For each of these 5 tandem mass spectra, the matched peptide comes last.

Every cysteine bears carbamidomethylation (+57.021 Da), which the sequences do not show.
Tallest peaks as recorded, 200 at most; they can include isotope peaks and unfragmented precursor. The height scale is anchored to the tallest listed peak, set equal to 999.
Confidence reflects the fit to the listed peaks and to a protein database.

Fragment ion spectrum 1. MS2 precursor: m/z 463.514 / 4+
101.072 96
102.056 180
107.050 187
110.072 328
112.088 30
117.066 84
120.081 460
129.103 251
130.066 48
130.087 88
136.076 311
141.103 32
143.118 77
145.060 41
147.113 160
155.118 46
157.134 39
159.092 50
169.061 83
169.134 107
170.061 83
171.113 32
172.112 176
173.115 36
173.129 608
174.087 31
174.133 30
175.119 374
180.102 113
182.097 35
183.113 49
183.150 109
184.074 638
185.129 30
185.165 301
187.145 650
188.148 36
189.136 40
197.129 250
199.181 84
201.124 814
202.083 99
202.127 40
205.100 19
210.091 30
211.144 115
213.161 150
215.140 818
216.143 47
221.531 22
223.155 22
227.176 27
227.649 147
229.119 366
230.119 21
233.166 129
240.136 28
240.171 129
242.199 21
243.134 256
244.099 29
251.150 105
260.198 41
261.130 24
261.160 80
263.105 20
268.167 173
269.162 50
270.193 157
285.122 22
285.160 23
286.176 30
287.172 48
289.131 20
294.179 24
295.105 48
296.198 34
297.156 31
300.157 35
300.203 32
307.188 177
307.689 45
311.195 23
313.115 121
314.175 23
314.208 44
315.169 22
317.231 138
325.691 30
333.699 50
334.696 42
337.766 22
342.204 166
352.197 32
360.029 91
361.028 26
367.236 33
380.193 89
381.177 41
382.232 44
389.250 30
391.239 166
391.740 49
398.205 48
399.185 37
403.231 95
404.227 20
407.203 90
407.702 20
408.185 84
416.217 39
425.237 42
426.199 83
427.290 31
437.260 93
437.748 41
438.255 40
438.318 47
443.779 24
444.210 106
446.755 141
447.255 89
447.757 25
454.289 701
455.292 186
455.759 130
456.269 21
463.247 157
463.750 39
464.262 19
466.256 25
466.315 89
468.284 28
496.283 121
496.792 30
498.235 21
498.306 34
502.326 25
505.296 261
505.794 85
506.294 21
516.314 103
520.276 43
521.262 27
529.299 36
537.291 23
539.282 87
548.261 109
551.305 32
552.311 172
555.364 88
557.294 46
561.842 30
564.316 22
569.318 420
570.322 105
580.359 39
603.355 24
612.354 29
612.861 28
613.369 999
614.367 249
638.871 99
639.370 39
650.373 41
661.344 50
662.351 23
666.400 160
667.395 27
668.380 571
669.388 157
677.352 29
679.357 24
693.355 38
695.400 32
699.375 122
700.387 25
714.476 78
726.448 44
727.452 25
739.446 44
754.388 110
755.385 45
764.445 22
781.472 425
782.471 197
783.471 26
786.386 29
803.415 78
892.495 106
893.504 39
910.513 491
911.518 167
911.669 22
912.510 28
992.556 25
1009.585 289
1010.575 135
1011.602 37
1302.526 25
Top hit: LEGGSLATIVEIVDHK[Methyl]R
Posterior probability: 0.90
Formula: C81H139N23O26; Share of listed intensity explained: 44%; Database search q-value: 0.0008; Taxon: Neurospora crassa; Residues the ladder does not order: L1-E2, G4-S5
Peaks accounted for: 175.119 is y1; 317.231 is y2; 454.289 is y3; 227.649 is y3^2; 569.318 is y4; 285.160 is y4^2; 668.380 is y5; 334.696 is y5^2; 781.472 is y6; 391.239 is y6^2; 261.160 is y6^3; 910.513 is y7; 455.759 is y7^2; 1009.585 is y8; 505.296 is y8^2; 561.842 is y9^2; 612.354 is y10^2; 243.134 is b2; 300.157 is b3; 444.210 is b5; 557.294 is b6; 300.203 is y2-NH3; 437.260 is y3-NH3; 551.305 is y4-H2O; 650.373 is y5-H2O; 325.691 is y5-H2O^2; 764.445 is y6-NH3; 382.232 is y6-H2O^2; 892.495 is y7-H2O; 446.755 is y7-H2O^2; 992.556 is y8-NH3; 496.283 is y8-H2O^2; 603.355 is y10-H2O^2; 638.871 is y11-H2O^2; 426.199 is b5-H2O; 539.282 is b6-H2O; 215.140 is a2; 416.217 is a5; 529.299 is a6; 184.074 is GGS-H2O internal; 202.083 is GGS internal; 268.167 is LAT-H2O internal; 286.176 is LAT internal; 296.198 is TIV-H2O internal; 314.208 is TIV internal; 315.169 is GGSL internal; 342.204 is IVE internal; 102.056 is E immonium; 110.072 is H immonium; 112.088 is R-NH3 immonium; 216.143 is a2 M+1; 391.740 is y6^2 M+1; 447.255 is y7-H2O^2 M+1; 447.757 is y7-H2O^2 M+2; 455.292 is y3 M+1; 505.794 is y8^2 M+1; 506.294 is y8^2 M+2; 570.322 is y4 M+1; 612.861 is y10^2 M+1; 639.370 is y11-H2O^2 M+1; 669.388 is y5 M+1; 782.471 is y6 M+1; 783.471 is y6 M+2; 893.504 is y7-H2O M+1; 911.518 is y7 M+1

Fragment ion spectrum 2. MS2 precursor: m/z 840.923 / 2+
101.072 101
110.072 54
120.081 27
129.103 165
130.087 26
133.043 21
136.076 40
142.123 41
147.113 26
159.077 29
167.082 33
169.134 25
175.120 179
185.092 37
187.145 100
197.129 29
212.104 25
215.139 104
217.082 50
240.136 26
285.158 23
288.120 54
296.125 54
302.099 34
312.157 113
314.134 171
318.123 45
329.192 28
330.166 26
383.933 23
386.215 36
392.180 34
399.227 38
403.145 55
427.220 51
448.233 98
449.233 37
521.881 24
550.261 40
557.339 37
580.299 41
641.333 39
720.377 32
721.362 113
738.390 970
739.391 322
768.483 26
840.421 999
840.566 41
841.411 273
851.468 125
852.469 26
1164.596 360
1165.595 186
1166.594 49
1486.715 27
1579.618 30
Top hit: LTDADPSEIPPASGPGR isolated at M+1
Posterior probability: 0.99
Formula: C71H114N20O27; Share of listed intensity explained: 76%; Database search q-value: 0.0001; Taxon: Neurospora crassa; Residues the ladder does not order: L1-T2, A4-D5, P6-E8, P11-S13, P15-G16
Peaks accounted for: 175.120 is y1; 329.192 is y3; 386.215 is y4; 641.333 is y7; 738.390 is y8; 851.468 is y9; 1164.596 is y12; 215.139 is b2; 330.166 is b3; 720.377 is y8-H2O; 721.362 is y8-NH3; 197.129 is b2-H2O; 312.157 is b3-H2O; 187.145 is a2; 840.421 is precursor^2; 159.077 is AS internal; 167.082 is PS-H2O internal; 185.092 is PS internal; 212.104 is GPG internal; 217.082 is TD internal; 288.120 is TDA internal; 296.125 is PSE-H2O internal; 302.099 is DAD internal; 314.134 is PSE internal; 403.145 is TDAD internal; 427.220 is PSEI internal; 739.391 is y8 M+1; 852.469 is y9 M+1; 1165.595 is y12 M+1; 1166.594 is y12 M+2

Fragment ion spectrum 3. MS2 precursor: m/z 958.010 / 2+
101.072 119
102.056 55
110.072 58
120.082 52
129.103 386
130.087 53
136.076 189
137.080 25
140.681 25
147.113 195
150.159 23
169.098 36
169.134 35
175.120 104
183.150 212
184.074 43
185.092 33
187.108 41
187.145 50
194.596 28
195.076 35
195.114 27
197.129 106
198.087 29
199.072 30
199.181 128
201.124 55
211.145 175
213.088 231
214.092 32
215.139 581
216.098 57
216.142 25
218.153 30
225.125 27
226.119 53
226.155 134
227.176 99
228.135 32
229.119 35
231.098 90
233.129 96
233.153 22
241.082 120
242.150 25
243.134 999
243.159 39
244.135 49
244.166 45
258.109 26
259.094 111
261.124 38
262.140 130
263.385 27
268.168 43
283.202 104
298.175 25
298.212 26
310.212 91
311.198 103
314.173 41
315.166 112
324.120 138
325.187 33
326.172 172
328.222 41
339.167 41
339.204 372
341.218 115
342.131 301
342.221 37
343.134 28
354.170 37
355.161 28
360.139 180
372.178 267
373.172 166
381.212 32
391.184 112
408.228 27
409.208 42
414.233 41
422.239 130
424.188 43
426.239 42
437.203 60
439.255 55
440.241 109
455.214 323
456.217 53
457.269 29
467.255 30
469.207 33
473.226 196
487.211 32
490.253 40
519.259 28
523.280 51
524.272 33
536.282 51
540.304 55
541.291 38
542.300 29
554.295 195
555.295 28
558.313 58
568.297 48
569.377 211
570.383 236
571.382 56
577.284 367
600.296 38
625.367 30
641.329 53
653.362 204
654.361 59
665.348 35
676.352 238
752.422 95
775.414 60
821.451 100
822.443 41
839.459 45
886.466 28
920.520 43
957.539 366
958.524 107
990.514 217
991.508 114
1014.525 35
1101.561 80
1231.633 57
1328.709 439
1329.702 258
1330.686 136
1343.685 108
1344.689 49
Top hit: LEETLPLQSQVVSVEDK isolated at M+1
Posterior probability: 0.99
Formula: C83H140N20O31; Share of listed intensity explained: 50%; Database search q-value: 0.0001; Taxon: Neurospora crassa; Residues the ladder does not order: L1-E2, P6-Q8, S9-Q10
Peaks accounted for: 147.113 is y1; 262.140 is y2; 391.184 is y3; 490.253 is y4; 577.284 is y5; 676.352 is y6; 775.414 is y7; 990.514 is y9; 1328.709 is y12; 243.134 is b2; 372.178 is b3; 473.226 is b4; 129.103 is y1-H2O; 130.087 is y1-NH3; 373.172 is y3-H2O; 225.125 is b2-H2O; 354.170 is b3-H2O; 455.214 is b4-H2O; 568.297 is b5-H2O; 665.348 is b6-H2O; 215.139 is a2; 315.166 is SQV internal; 339.204 is PLQ internal; 342.131 is EET-H2O internal; 360.139 is EET internal; 414.233 is SQVV internal; 426.239 is PLQS internal; 554.295 is PLQSQ internal; 653.362 is PLQSQV internal; 101.072 is Q immonium; 102.056 is E immonium; 216.142 is a2 M+1; 244.135 is b2 M+1; 343.134 is EET-H2O internal M+1; 456.217 is b4-H2O M+1; 555.295 is PLQSQ internal M+1; 654.361 is PLQSQV internal M+1; 1329.702 is y12 M+1

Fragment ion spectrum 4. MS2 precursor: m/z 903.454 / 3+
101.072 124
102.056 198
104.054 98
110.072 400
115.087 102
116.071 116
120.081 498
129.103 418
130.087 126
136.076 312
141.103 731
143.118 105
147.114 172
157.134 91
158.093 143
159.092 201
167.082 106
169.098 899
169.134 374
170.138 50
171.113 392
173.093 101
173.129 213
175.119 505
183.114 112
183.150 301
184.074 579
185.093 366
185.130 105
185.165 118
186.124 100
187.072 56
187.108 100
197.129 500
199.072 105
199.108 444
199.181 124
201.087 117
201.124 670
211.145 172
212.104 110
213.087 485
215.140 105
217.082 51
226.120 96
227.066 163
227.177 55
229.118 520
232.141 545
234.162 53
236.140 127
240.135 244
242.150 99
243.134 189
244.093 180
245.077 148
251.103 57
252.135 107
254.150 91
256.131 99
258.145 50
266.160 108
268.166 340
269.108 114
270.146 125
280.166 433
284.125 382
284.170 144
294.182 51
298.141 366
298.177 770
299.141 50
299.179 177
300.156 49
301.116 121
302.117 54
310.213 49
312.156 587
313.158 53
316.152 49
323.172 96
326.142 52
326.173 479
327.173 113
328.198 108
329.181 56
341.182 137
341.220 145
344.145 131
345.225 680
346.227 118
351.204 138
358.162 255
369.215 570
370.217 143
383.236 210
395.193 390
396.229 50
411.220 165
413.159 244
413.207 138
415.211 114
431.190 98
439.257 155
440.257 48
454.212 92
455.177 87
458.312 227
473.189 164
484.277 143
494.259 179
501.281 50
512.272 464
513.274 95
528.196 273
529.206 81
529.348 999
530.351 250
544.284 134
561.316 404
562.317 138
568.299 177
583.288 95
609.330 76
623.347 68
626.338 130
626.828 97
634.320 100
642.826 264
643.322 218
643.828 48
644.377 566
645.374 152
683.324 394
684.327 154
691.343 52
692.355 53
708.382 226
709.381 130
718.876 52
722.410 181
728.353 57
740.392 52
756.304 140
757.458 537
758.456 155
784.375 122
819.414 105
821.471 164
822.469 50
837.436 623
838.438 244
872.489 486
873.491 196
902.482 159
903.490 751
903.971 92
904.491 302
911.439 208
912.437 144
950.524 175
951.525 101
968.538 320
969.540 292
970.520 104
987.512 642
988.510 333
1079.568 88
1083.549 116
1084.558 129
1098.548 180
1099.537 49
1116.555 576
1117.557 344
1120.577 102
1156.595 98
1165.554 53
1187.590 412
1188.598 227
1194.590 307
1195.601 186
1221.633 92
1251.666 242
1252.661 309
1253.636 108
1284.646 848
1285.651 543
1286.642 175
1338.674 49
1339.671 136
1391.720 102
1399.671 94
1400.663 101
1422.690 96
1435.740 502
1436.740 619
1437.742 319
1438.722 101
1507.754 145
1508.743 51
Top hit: VPDVTPIDLEDIDPAEDDLDAILGR isolated at M+2
Posterior probability: 0.99
Formula: C117H188N28O45; Share of listed intensity explained: 46%; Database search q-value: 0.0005; Taxon: Neurospora crassa; Residues the ladder does not order: V1-P2
Peaks accounted for: 175.119 is y1; 232.141 is y2; 345.225 is y3; 458.312 is y4; 529.348 is y5; 644.377 is y6; 757.458 is y7; 872.489 is y8; 987.512 is y9; 494.259 is y9^2; 1116.555 is y10; 1187.590 is y11; 1284.646 is y12; 642.826 is y12^2; 1399.671 is y13; 197.129 is b2; 312.156 is b3; 411.220 is b4; 512.272 is b5; 609.330 is b6; 722.410 is b7; 837.436 is b8; 950.524 is b9; 1079.568 is b10; 1194.590 is b11; 1422.690 is b13; 158.093 is y1-NH3; 328.198 is y3-NH3; 1098.548 is y10-H2O; 1099.537 is y10-NH3; 169.134 is a2; 484.277 is a5; 280.166 is VTP-H2O internal; 284.125 is DPA internal; 298.141 is PAE internal; 298.177 is VTP internal; 300.156 is LDA internal; 316.152 is DVT internal; 326.173 is PID internal; 344.145 is DID internal; 358.162 is DLE internal; 413.207 is PDVT internal; 439.257 is PIDL internal; 473.189 is DLED internal; 528.196 is PAEDD internal; 568.299 is PIDLE internal; 683.324 is PIDLED internal; 102.056 is E immonium; 170.138 is a2 M+1; 299.141 is PAE internal M+1; 299.179 is VTP internal M+1; 313.158 is b3 M+1; 327.173 is PID internal M+1; 346.227 is y3 M+1; 440.257 is PIDL internal M+1; 513.274 is b5 M+1; 530.351 is y5 M+1; 643.322 is y12^2 M+1; 643.828 is y12^2 M+2; 684.327 is PIDLED internal M+1; 758.456 is y7 M+1; 838.438 is b8 M+1; 873.491 is y8 M+1; 951.525 is b9 M+1; 988.510 is y9 M+1; 1117.557 is y10 M+1; 1188.598 is y11 M+1; 1195.601 is b11 M+1; 1285.651 is y12 M+1; 1400.663 is y13 M+1

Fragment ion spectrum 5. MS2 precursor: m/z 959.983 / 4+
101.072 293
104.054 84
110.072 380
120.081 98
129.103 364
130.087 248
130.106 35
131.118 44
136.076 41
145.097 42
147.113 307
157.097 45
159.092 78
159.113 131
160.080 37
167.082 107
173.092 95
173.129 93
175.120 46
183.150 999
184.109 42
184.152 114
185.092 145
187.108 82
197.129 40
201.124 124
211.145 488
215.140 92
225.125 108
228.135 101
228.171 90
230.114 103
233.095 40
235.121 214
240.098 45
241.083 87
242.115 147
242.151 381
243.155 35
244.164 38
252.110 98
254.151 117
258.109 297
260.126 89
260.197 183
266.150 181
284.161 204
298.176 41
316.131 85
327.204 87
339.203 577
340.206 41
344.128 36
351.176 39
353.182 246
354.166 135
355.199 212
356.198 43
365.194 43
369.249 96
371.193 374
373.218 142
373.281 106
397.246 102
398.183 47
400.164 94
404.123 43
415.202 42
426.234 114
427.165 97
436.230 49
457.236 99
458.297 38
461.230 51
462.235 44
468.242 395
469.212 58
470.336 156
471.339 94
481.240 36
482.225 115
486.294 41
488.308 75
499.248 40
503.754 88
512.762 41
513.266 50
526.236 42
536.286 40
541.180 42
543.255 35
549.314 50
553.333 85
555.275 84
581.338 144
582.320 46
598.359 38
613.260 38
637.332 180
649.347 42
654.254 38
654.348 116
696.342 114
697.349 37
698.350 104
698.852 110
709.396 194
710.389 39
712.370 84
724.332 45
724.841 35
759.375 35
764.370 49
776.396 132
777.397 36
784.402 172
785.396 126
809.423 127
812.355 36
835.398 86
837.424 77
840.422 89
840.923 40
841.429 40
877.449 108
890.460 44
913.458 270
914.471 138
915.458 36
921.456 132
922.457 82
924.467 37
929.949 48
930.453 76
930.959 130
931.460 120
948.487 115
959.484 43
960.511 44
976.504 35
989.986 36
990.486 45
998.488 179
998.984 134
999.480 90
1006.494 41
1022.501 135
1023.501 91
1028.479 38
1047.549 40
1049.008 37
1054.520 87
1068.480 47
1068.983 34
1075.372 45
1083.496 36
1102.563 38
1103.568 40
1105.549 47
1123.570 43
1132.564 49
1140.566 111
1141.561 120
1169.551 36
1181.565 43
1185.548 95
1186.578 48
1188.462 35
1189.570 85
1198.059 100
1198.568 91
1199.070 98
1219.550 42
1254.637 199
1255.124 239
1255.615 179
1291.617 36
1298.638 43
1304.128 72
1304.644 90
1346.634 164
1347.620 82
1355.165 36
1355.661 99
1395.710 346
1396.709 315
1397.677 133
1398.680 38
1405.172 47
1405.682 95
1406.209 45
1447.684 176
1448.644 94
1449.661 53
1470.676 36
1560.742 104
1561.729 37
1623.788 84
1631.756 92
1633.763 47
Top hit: VSPIQELQMTTVLDANVHNLAITGNFDHCQDILK isolated at M+2
Posterior probability: 0.85
Close rivals: VSPIQELQ[Deamidated]MTTVLDANVHNLAITGNFDHCQDILK isolated at M+1 [0.10]
The extra dalton could be deamidation or an isotope peak.
Formula: C166H268N46O54S2; Share of listed intensity explained: 37%; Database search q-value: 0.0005; Taxon: Neurospora crassa; Residues the ladder does not order: V1-S2, Q5-E6, L7-V12, L13-D14, A15-V17, N19-L20, G24-F26, C29-Q30
Peaks accounted for (top candidate): 147.113 is y1; 260.197 is y2; 373.281 is y3; 488.308 is y4; 776.396 is y6; 913.458 is y7; 457.236 is y7^2; 1028.479 is y8; 1346.634 is y11; 1447.684 is y12; 724.332 is y12^2; 1560.742 is y13; 929.949 is y16^2; 998.488 is y17^2; 1140.566 is y20^2; 1254.637 is y22^2; 187.108 is b2; 284.161 is b3; 397.246 is b4; 654.348 is b6; 1102.563 is b20^2; 129.103 is y1-H2O; 130.087 is y1-NH3; 598.359 is y5-H2O; 759.375 is y6-NH3; 921.456 is y16-NH3^2; 989.986 is y17-NH3^2; 1189.570 is y21-NH3^2; 266.150 is b3-H2O; 1395.710 is b26-NH3^2; 159.113 is a2; 369.249 is a4; 959.484 is precursor^4; 298.176 is SPI internal; 339.203 is PIQ internal; 351.176 is NVH internal; 353.182 is IQE-H2O internal; 365.194 is HNL internal; 371.193 is IQE internal; 400.164 is FDH internal; 404.123 is CQD internal; 426.234 is SPIQ internal; 436.230 is HNLA internal; 499.248 is QELQ internal; 541.180 is DHCQ internal; 101.072 is Q immonium; 104.054 is M immonium; 110.072 is H immonium; 120.081 is F immonium; 130.106 is y1-H2O M+1; 340.206 is PIQ internal M+1; 777.397 is y6 M+1; 930.453 is y16^2 M+1; 930.959 is y16^2 M+2; 931.460 is y16^2 M+3; 990.486 is y17-NH3^2 M+1; 998.984 is y17^2 M+1; 999.480 is y17^2 M+2

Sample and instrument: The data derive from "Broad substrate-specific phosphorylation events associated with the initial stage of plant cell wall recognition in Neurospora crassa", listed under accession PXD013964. The sample was prepared from Neurospora crassa. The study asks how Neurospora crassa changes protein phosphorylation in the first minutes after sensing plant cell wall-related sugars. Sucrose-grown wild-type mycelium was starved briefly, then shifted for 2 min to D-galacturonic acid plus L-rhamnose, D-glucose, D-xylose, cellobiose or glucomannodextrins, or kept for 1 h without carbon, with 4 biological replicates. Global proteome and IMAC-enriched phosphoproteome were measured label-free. Sample details: strain: FGSC 2489; genotype: wild type; medium: Vogel's salts, pre-grown on 2% sucrose; treatment: cellobiose; dose: 0.5%; time: 2 minute. Proteins were digested with trypsin. Instrument: Q Exactive.